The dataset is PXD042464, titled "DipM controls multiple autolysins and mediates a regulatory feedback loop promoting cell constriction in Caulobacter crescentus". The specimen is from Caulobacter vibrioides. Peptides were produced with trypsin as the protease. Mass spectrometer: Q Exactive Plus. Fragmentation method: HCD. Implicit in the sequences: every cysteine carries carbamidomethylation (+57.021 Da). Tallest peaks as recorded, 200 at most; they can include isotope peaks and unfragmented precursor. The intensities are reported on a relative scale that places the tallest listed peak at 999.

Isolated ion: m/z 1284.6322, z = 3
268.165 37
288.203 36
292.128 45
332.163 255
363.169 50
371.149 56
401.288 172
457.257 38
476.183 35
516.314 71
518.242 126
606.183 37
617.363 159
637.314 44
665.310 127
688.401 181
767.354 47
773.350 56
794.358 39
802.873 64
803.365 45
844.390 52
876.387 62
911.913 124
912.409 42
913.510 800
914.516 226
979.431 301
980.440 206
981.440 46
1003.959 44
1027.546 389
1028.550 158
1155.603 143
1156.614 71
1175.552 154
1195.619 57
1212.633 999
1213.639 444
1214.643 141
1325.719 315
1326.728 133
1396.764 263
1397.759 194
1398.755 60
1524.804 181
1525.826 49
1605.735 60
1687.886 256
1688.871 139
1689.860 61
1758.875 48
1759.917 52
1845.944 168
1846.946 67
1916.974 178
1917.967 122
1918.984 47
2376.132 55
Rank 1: M[+15.9949]IAWFGGAEPVTAEGAM[+15.9949]ALASAYQAIGQNPQATDLIR
ID confidence: confident, 99%
PTMs: oxidation on M1 and oxidation on M17 | Calculated mass: 3850.8658 Da | Precursor mass error: +2.3 ppm | Cleavages seen: 20 of 36 | Protein: Soluble lytic murein transglycosylase SdpA (sdpA, A0A0H3C7P1) | Order not shown by the fragments: M1-A3, G6-E9, P10-V11, T12-L19, S21-A22, P30-Q31, I36-R37
Marked peaks:
mz,ion
268.17,b3-CH4SO
288.20,y2
292.13,int(YQ)
332.16,b3
363.17,int(AYQ)
401.29,y3
457.26,y8²⁺
516.31,y4
518.24,b4
617.36,y5
637.31,a5
665.31,b5
688.40,y6
913.51,y8
914.52,y8 isotope
979.43,b9
980.44,b9 isotope
981.44,b9 2nd isotope
1027.55,y9
1028.55,y9 isotope
1155.60,y10
1156.61,y10 isotope
1175.55,b11
1195.62,y11-NH3
1212.63,y11
1213.64,y11 isotope
1214.64,y11 2nd isotope
1325.72,y12
1326.73,y12 isotope
1396.76,y13
1397.76,y13 isotope
1398.76,y13 2nd isotope
1524.80,y14
1687.89,y15
1845.94,y17
1846.95,y17 isotope
1916.97,y18
1917.97,y18 isotope
1918.98,y18 2nd isotope